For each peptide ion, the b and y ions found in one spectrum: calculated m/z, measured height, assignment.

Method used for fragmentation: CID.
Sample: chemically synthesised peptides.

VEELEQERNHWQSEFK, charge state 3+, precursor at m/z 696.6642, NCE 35
<peaks>
• (212.116,1%) y3++
• (229.118,7%) b2
• (294.181,17%) y2
• (358.161,6%) b3
• (412.701,1%) y6++
• (423.224,1%) y3
• (471.245,2%) b4
• (481.230,2%) y7++
• (507.249,1%) b8++
• (510.256,4%) y4
• (538.251,1%) y8++
• (564.270,1%) b9++
• (600.288,1%) b5
• (616.302,11%) y9++
• (632.799,10%) b10++
• (638.314,6%) y5
• (680.823,8%) y10++
• (725.839,6%) b11++
• (728.346,1%) b6
• (744.853,13%) y11++
• (789.868,9%) b12++
• (809.374,27%) y12++
• (824.394,12%) y6
• (833.384,2%) b13++
• (857.389,6%) b7
• (865.916,36%) y13++
• (897.906,68%) b14++
• (930.437,100%) y14++
• (961.453,1%) y7
• (971.440,14%) b15++
• (994.958,31%) y15++
• (1013.490,1%) b8
• (1075.496,1%) y8
• (1127.533,2%) b9
• (1231.597,1%) y9
• (1264.592,2%) b10
• (1360.639,1%) y10
• (1450.671,1%) b11
</peaks>

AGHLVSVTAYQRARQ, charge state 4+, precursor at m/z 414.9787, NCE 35
<peaks>
• (129.066,1%) b2
• (147.076,1%) y1
• (190.108,1%) b4++
• (220.130,1%) y5+++
• (239.642,2%) b5++
• (266.125,1%) b3
• (274.484,2%) y6+++
• (283.158,2%) b6++
• (298.163,1%) y7+++
• (303.178,1%) y2
• (329.691,1%) y5++
• (331.846,25%) y8+++
• (332.692,8%) b7++
• (364.868,8%) y9+++
• (374.215,3%) y3
• (379.209,4%) b4
• (383.216,5%) b8++
• (393.879,5%) y10+++
• (411.222,1%) y6++
• (418.735,1%) b9++
• (426.902,1%) y11+++
• (446.741,21%) y7++
• (452.246,2%) b13+++
• (464.597,1%) y12+++
• (478.277,5%) b5
• (497.265,100%) y8++
• (500.267,1%) b10++
• (510.283,1%) y13+++
• (529.290,7%) y14+++
• (530.316,1%) y4
• (546.799,6%) y9++
• (564.296,1%) b11++
• (565.309,6%) b6
• (590.315,10%) y10++
• (639.849,1%) y11++
• (642.346,1%) b12++
• (658.374,1%) y5
• (664.378,5%) b7
• (677.865,1%) b13++
• (696.391,1%) y12++
• (765.425,1%) b8
• (836.462,1%) b9
</peaks>

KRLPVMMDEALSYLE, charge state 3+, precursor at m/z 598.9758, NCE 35
<peaks>
• (261.145,6%) y2
• (285.203,1%) b2
• (297.708,1%) b5++
• (363.228,1%) b6++
• (398.287,1%) b3
• (424.208,2%) y3
• (428.748,1%) b7++
• (486.262,1%) b8++
• (495.340,1%) b4
• (511.240,3%) y4
• (550.783,22%) b9++
• (586.302,1%) b10++
• (624.324,1%) y5
• (642.844,9%) b11++
• (686.360,12%) b12++
• (695.361,1%) y6
• (725.449,1%) b6
• (767.891,81%) b13++
• (824.404,100%) y7
• (824.433,100%) b14++
• (833.913,2%) y14++
• (856.490,1%) b7
• (939.431,1%) y8
• (971.516,1%) b8
• (1070.471,1%) y9
• (1100.559,1%) b9
• (1171.596,1%) b10
• (1201.512,1%) y10
• (1284.680,1%) b11
• (1300.580,1%) y11
</peaks>